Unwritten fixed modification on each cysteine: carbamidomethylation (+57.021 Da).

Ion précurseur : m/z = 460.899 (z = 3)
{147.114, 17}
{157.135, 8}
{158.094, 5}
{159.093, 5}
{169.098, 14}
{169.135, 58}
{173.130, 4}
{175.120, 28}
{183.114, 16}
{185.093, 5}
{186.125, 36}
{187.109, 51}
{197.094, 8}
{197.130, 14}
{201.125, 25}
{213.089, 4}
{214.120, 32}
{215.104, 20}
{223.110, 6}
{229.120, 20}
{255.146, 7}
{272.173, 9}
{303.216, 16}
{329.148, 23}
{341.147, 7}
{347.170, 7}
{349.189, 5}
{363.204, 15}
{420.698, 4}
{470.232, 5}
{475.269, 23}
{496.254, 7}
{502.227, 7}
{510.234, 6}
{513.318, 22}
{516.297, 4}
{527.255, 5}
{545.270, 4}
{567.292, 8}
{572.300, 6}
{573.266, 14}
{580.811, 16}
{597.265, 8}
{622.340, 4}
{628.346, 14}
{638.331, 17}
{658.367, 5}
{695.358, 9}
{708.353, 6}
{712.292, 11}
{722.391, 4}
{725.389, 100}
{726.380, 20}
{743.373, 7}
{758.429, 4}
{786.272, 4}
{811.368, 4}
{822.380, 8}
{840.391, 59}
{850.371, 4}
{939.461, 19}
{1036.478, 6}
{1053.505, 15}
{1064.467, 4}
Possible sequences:
1) LDVNVDSYGDRK: 0.99
Modified residues: none
Share of listed intensity explained: 28%
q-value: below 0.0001
Identified fragments: {"147.114": "y1", "201.125": "a2", "229.120": "b2", "303.216": "y2", "329.148": "internal-DVN", "420.698": "y7(2+)", "470.232": "y8(2+)", "475.269": "y4", "527.255": "y9(2+)", "638.331": "y5", "822.380": "y7-18", "840.391": "y7", "939.461": "y8", "1036.478": "y9-17", "1053.505": "y9"}

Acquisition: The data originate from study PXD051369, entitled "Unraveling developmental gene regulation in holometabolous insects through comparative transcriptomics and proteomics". Sample from Bombyx mori. Sample conditions: material: whole animal; time: egg, freshly laid (white); stage: egg. The proteins were cleaved with trypsin. Spectra were acquired by HCD fragmentation; the instrument was Orbitrap Exploris 480.